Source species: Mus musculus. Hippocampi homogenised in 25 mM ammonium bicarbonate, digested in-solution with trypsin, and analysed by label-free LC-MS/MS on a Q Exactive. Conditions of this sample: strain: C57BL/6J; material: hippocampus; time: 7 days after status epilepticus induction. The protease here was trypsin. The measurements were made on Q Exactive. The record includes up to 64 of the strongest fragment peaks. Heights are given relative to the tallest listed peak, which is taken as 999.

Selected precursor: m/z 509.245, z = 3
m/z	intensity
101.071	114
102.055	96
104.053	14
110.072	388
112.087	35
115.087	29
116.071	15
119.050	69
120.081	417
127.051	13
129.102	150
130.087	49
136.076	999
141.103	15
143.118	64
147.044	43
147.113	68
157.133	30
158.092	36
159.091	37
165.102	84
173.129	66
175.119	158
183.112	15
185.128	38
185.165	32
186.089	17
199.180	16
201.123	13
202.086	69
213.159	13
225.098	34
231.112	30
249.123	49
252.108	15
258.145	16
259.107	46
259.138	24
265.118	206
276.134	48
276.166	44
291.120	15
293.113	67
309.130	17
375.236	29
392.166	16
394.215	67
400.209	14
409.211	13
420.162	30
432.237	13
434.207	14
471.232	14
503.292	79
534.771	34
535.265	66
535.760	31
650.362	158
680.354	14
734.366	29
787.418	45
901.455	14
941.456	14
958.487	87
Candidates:
  YEFQGNHFQVTR, probability 0.99
Mods: none | Formula: C69H96N20O20 | Monoisotopic mass: 1524.7110 Da | Intensity explained: 74% | Bond coverage: 9 of 11
Annotation: {"101.071": "imm Q", "102.055": "imm E", "110.072": "imm H", "112.087": "imm R-NH3", "120.081": "imm F", "136.076": "imm Y", "158.092": "y_1-NH3", "173.129": "internal VT-CO", "175.119": "y_1", "183.112": "internal VT-H2O", "186.089": "internal QG", "201.123": "internal VT", "252.108": "internal NH", "259.138": "y_2-NH3", "265.118": "a_2", "276.134": "internal FQ", "276.166": "y_2", "293.113": "b_2", "309.130": "internal GNH", "375.236": "y_3", "394.215": "y_6++", "471.232": "y_8-NH3++", "503.292": "y_4", "534.771": "y_9-H2O++", "535.265": "y_9-NH3++", "650.362": "y_5", "787.418": "y_6", "901.455": "y_7", "941.456": "y_8-NH3", "958.487": "y_8"}